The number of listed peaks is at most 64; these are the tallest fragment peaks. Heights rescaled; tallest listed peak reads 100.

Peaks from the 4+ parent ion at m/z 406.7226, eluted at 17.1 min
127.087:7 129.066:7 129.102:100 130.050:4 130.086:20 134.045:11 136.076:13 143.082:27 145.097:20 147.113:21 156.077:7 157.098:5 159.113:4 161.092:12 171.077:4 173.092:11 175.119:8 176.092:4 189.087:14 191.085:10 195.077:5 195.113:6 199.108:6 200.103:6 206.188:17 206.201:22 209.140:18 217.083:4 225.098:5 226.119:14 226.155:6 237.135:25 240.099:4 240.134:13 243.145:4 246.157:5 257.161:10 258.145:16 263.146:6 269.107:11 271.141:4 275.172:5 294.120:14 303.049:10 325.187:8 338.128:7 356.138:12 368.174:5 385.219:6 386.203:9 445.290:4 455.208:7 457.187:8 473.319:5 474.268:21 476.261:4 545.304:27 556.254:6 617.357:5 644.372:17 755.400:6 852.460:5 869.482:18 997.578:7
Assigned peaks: 147.113 is y1, 275.172 is y2, 474.268 is y4, 545.304 is y5, 644.372 is y6, 869.482 is y8, 997.578 is y9, 617.357 is y11++, 173.092 is b2, 129.102 is y1-H2O, 130.086 is y1-NH3, 257.161 is y2-H2O, 258.145 is y2-NH3, 385.219 is y3-H2O, 386.203 is y3-NH3, 852.460 is y8-NH3, 145.097 is a2, 271.141 is int(AAQ), 325.187 is int(PQV), 338.128 is int(SMH-H2O), 356.138 is int(SMH), 368.174 is int(MHV), 455.208 is int(SMHV), 457.187 is int(TSMH)
Candidates:
1. ATSMHVKPQVAAQQK | 0.99
Elemental formula: C69H118N22O21S; Intensity explained: 50%; Backbone bonds with an ion: 9 of 14; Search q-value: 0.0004; Protein: Villin-1 (VIL1, P09327); Protein's organism: Homo sapiens; Order not shown by the fragments: A1-T2, S3-M4, H5-V6, P8-Q9, A12-Q13

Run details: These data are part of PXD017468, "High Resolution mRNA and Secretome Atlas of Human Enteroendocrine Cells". The biological source of the sample is Homo sapiens. Recorded for this sample: material: organoid conditioned medium; treatment: forskolin; dose: 10 µM; time: 24 h secretion after 5 days differentiation; extract: 10 kDa filtrate, endogenous peptides. The proteins had been digested by trypsin. Spectra were acquired by HCD fragmentation; the instrument was Q Exactive HF.